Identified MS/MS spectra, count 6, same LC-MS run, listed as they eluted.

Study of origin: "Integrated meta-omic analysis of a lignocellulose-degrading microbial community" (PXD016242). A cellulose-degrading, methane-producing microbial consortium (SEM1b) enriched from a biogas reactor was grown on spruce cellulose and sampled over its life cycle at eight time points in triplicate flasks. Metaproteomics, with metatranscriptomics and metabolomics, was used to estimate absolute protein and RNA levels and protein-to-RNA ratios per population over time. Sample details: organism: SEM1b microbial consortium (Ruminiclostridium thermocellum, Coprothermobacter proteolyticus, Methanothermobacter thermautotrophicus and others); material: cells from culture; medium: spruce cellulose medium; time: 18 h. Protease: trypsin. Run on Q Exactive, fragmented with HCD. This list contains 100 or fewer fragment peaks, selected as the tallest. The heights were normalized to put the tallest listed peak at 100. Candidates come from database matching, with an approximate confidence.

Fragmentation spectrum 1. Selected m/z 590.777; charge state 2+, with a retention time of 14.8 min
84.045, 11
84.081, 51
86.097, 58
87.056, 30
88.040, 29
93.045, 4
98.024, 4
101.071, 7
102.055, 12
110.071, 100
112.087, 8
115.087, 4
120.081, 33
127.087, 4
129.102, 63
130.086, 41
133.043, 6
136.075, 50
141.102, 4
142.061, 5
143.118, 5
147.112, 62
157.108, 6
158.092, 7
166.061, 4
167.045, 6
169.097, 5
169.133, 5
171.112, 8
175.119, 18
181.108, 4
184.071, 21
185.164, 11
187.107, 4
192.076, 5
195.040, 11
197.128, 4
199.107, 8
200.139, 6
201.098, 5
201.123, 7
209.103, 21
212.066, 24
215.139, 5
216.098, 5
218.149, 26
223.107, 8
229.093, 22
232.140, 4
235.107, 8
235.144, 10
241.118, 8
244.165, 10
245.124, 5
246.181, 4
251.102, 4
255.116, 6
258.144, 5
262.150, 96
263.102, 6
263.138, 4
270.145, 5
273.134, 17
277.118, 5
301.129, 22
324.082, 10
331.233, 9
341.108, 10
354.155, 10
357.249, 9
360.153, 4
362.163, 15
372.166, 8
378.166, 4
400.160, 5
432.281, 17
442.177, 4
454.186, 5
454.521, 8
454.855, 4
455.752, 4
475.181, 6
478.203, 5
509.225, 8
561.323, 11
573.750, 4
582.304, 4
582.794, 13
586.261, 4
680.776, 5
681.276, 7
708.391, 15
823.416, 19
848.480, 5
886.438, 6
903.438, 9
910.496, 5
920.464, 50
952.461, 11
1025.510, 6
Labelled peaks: y1 +K = 147.112, y2 +A = 218.149, y3 +L = 331.233, y4 +T = 432.281, y5 +E = 561.323, y6 +F = 708.391, y7 +D = 823.416, y8 +E = 952.461, b2 +NN = 229.093, y1-H2O = 129.102, y1-NH3 = 130.086, y2-H2O = 200.139, y2-NH3 = 201.123, b2-NH3 = 212.066, b3-NH3 = 341.108, a1 = 87.056, a2 = 201.098, internal FET-H2O = 360.153, internal FET = 378.166, Imm-E-H2O = 84.045, Imm-K-NH3 = 84.081, Imm-L/I = 86.097, Imm-D = 88.040, Imm-E = 102.055, Imm-F = 120.081
Sequence: NNEDFETLAK, 99%
Intensity explained: 42%
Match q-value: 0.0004
From protein: PpiC-type peptidyl-prolyl cis-trans isomerase (Cthe_0351, A3DCB0)

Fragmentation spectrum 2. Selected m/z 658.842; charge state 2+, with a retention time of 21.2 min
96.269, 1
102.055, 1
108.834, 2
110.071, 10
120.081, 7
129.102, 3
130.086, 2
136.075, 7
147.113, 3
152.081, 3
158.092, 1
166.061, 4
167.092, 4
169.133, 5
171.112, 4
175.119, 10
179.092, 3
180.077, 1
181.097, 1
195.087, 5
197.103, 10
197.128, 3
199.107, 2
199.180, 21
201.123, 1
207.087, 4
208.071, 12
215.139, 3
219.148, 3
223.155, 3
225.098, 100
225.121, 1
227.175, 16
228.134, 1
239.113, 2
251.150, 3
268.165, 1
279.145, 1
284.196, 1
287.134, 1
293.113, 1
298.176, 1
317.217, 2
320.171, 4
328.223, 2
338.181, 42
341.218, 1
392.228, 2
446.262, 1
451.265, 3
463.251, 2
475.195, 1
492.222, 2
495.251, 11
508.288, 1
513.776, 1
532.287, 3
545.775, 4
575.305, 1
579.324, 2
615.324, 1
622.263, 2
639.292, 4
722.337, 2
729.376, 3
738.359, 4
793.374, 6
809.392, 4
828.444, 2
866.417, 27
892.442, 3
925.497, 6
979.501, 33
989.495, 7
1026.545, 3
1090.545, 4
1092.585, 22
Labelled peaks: y1 +R = 175.119, y4 +GME = 492.222, y5 +F = 639.292, y6 +V = 738.359, y7 +A = 809.392, y8 +G = 866.417, y9 +L = 979.501, y10 +I = 1092.585, y11^2 +H = 615.324, b2 +SH = 225.098, b3 +I = 338.181, b4 +L = 451.265, b5 +G = 508.288, b6 +A = 579.324, y1-NH3 = 158.092, y2-NH3 = 287.134, y4-NH3 = 475.195, y5-NH3 = 622.263, b2-H2O = 207.087, b3-H2O = 320.171, a2 = 197.103, internal LG = 171.112, internal HI-CO = 223.155, internal GAV = 228.134, internal HI = 251.150, internal ILG = 284.196, internal LGAV = 341.218, Imm-E = 102.055, Imm-H = 110.071, Imm-F = 120.081
Sequence: SHILGAVFGMER, 99%
Intensity explained: 63%
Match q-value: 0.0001
From protein: LarA-like N-terminal domain-containing protein (Cst_c25250, L7VRR9)
Probably mixed in: LITPVAM[+15.9949]EEGLK [z=2] - y1 = 147.113, b2 = 227.175, y3 = 317.217, b3 = 328.223, y4 = 446.262, y5 = 575.305, y6 = 722.337, y7 = 793.374, y8 = 892.442, y9 = 989.495, y10 = 1090.545

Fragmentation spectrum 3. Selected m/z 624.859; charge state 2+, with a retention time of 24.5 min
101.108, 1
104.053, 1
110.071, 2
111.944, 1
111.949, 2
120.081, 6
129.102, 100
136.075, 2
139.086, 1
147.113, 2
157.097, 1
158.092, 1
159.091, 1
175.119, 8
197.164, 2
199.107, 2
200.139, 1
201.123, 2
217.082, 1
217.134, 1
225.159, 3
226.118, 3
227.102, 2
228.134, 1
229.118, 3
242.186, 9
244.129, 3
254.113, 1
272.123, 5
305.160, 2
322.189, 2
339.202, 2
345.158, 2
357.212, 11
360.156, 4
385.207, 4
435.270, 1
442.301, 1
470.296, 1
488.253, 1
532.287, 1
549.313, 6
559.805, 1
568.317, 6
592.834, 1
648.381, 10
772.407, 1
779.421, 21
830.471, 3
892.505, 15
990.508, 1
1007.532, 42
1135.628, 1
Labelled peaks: y1 +R = 175.119, y2 +F = 322.189, y3 +I = 435.270, y4 +N = 549.313, y5 +V = 648.381, y6 +M = 779.421, y7 +I = 892.505, y8 +D = 1007.532, y9 +K = 1135.628, y9^2 = 568.317, b2 +LK = 242.186, b3 +D = 357.212, b4 +I = 470.296, y1-NH3 = 158.092, y2-NH3 = 305.160, y4-NH3 = 532.287, y8-NH3 = 990.508, y9-NH3^2 = 559.805, b2-NH3 = 225.159, b3-H2O = 339.202, a4 = 442.301, internal NI-CO = 200.139, internal DI-CO = 201.123, internal NI = 228.134, internal DI = 229.118, internal KD = 244.129, internal MVN = 345.158, internal DIM = 360.156, internal KDIM = 488.253, Imm-K = 101.108, Imm-M = 104.053, Imm-F = 120.081
Sequence: LKDIMVNIFR, 99%
Intensity explained: 55%
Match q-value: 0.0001
From protein: Glutamate dehydrogenase (Cthe_0374, A3DCD3)

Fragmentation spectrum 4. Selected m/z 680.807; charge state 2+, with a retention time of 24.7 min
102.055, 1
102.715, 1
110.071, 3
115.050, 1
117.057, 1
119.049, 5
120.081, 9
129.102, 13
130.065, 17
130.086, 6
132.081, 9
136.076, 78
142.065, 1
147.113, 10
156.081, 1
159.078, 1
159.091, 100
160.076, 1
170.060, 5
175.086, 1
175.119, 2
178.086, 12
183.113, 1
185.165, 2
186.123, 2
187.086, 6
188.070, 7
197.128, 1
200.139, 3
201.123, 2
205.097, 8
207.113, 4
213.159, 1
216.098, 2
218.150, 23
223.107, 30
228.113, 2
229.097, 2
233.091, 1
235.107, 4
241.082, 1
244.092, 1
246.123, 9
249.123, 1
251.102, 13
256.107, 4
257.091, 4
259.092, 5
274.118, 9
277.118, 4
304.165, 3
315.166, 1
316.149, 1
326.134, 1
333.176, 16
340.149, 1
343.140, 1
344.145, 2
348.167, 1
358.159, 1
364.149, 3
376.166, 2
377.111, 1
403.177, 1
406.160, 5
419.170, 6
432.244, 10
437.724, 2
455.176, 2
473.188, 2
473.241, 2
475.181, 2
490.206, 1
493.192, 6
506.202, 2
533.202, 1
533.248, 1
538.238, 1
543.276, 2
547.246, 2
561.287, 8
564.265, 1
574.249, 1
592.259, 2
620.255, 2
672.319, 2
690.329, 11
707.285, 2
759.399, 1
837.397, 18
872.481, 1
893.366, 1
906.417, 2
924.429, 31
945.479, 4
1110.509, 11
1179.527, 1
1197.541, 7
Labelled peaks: y1 +K = 147.113, y2 +A = 218.150, y3 +D = 333.176, y4 +V = 432.244, y5 +E = 561.287, y6 +E = 690.329, y7 +F = 837.397, y8 +S = 924.429, y9 +W = 1110.509, y10 +S = 1197.541, b2 +YS = 251.102, y1-H2O = 129.102, y1-NH3 = 130.086, y2-H2O = 200.139, y2-NH3 = 201.123, y3-H2O = 315.166, y3-NH3 = 316.149, y5-H2O = 543.276, y6-H2O = 672.319, y8-H2O = 906.417, y9-NH3^2 = 547.246, y10-H2O = 1179.527, b2-H2O = 233.091, b3-H2O = 419.170, b4-H2O = 506.202, a2 = 223.107, internal SF-CO = 207.113, internal SF = 235.107, internal EE-H2O = 241.082, internal SW-CO = 246.123, internal FE-CO = 249.123, internal SW-H2O = 256.107, internal EE = 259.092, internal SW = 274.118, internal FE = 277.118, internal EVD-H2O = 326.134, internal EEV-H2O = 340.149, internal EVD = 344.145, internal EEV = 358.159, internal SFE = 364.149, internal FEE = 406.160, internal EEVD = 473.188, internal SFEE = 493.192, Imm-E = 102.055, Imm-F = 120.081, Imm-Y = 136.076, Imm-W = 159.091
Sequence: YSWSFEEVDAK, 99%
Intensity explained: 78%
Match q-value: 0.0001
From protein: Glutamate dehydrogenase (Cthe_0374, A3DCD3)

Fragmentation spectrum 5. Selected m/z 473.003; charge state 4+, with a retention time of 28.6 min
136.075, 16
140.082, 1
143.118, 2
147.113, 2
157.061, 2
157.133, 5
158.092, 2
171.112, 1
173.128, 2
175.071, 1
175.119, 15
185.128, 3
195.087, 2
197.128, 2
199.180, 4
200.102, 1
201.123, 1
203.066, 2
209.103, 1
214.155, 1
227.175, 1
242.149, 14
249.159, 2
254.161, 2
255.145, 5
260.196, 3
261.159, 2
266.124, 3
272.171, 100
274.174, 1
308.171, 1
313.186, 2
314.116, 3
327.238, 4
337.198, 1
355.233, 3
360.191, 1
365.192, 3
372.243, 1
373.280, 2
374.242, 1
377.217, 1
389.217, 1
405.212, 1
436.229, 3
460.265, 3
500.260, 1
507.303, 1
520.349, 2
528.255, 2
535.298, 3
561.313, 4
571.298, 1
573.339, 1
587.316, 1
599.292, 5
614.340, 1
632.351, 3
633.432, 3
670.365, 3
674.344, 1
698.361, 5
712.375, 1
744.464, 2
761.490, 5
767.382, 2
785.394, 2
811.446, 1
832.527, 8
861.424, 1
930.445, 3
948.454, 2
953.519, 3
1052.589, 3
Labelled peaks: y1 +R = 175.119, y2 +P = 272.171, y5 +ISD = 587.316, y6 +S = 674.344, b3 +AGL = 242.149, b4 +I = 355.233, b10 = 953.519, b11 +V = 1052.589, y1-NH3 = 158.092, y2-H2O = 254.161, y2-NH3 = 255.145, a3 = 214.155, a4 = 327.238, internal GL-CO = 143.118, internal GL = 171.112, internal SI-CO = 173.128, internal SD-CO = 175.071, internal GH = 195.087, internal LI-CO = 199.180, internal SI = 201.123, internal SD = 203.066, internal HA = 209.103, internal LI = 227.175, internal GHA = 266.124, internal IGH = 308.171, internal GIGH = 365.192, Imm-Y = 136.075
Sequence: AGLIYGIGHAVYSISDPR, 90%
Intensity explained: 64%
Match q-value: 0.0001
From protein: Citrate synthase (Cthe_3027, A3DJU4)

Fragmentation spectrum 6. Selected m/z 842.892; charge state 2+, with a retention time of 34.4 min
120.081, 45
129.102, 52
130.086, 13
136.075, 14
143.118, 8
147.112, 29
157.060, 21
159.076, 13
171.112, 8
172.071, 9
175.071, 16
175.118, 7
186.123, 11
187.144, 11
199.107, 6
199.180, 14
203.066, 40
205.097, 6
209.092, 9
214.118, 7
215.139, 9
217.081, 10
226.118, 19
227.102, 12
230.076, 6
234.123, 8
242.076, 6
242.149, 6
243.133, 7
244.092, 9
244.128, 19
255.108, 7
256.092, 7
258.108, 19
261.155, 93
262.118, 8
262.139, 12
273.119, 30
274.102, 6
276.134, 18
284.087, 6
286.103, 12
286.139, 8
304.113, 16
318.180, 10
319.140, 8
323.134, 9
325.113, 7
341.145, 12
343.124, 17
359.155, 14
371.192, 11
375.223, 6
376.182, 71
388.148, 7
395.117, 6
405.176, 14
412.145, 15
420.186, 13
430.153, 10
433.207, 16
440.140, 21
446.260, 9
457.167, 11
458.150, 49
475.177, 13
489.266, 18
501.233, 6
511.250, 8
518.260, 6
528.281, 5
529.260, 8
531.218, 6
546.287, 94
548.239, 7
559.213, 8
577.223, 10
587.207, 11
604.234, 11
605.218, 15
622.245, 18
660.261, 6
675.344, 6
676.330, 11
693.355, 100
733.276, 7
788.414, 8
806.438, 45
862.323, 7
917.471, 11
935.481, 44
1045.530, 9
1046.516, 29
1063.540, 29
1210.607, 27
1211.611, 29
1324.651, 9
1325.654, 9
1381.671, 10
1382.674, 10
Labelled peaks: y1 +K = 147.112, y2 +N = 261.155, y3 +D = 376.182, y4 +L = 489.266, y5 +G = 546.287, y6 +F = 693.355, y7 +I = 806.438, y8 +E = 935.481, y9 +Q = 1063.540, y10 +F = 1210.607, y11 +N = 1324.651, y12 +G = 1381.671, b2 +SD = 203.066, b3 +T = 304.113, b5 +GN = 475.177, b6 +F = 622.245, y1-H2O = 129.102, y1-NH3 = 130.086, y2-NH3 = 244.128, y3-NH3 = 359.155, y5-H2O = 528.281, y5-NH3 = 529.260, y6-H2O = 675.344, y6-NH3 = 676.330, y8-H2O = 917.471, y9-H2O = 1045.530, y9-NH3 = 1046.516, b3-H2O = 286.103, b4-H2O = 343.124, b5-H2O = 457.167, b5-NH3 = 458.150, b6-H2O = 604.234, b6-NH3 = 605.218, b7-NH3 = 733.276, b8-NH3 = 862.323, a2 = 175.071, internal GL-CO = 143.118, internal TG = 159.076, internal GL = 171.112, internal GN = 172.071, internal FG = 205.097, internal EI-CO = 215.139, internal DT = 217.081, internal DN = 230.076, internal NF-CO = 234.123, internal EI = 243.133, internal TGN-H2O = 255.108, internal DTG-H2O = 256.092, internal QE = 258.108, internal NF = 262.118, internal TGN = 273.119, internal DTG = 274.102, internal FQ = 276.134, internal GLD = 286.139, internal IFG = 318.180, internal GNF = 319.140, internal QEI = 371.192, internal DTGN = 388.148, internal FQE = 405.176, internal TGNF = 420.186, internal FGLD = 433.207, internal FQEI = 518.260, Imm-F = 120.081, y10 M+1 = 1211.611, y11 M+1 = 1325.654, y12 M+1 = 1382.674
Sequence: SDTGNFQEIFGLDNK, 99%
Intensity explained: 80%
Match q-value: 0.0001
From protein: LL-diaminopimelate aminotransferase (dapL, A3DK17)